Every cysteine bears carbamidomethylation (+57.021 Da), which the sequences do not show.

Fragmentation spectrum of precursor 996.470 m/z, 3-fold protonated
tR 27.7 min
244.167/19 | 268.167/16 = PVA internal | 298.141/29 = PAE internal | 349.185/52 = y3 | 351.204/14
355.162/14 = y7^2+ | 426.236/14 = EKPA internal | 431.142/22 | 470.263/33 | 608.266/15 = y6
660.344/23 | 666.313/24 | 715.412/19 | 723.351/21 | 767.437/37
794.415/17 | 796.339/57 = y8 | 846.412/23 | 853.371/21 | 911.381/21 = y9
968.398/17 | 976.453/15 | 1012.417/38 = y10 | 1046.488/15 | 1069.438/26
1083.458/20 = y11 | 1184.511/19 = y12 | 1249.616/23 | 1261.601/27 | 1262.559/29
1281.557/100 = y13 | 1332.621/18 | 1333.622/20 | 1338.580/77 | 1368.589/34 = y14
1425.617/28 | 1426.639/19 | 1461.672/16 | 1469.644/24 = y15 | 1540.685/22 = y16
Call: [+42.0106]-QEKPAEKPAETPVATSPTATDSTSGDSSR
Posterior probability: 0.85
Elemental formula: C122H199N35O52 | Matched intensity: 44% | Cleavages seen: 12 of 28 | Taxon: Homo sapiens | Neutral mass: 2986.388 Da | Order not shown by the fragments: Q1-V13, S24-D26, S27-R29

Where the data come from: Biological source: Homo sapiens. The study builds a deep protein sequence database for metastatic melanoma lymph node metastases in search of biomarkers. This dataset holds four patient metastases analysed with an offline strong cation exchange (SCX) step before LC-MS/MS, with each salt-step fraction injected in technical replicate. A sister dataset analysed ten metastases without fractionation. Recorded for this sample: material: lymph node metastasis tissue; clinical group: metastatic melanoma; extract: tryptic peptides, SCX fractionated; method: nano-LC C18, Q Exactive top10 DDA; fraction: SCX fraction 40 mM KCl. Enzyme: trypsin. Precursor fragmentation: HCD.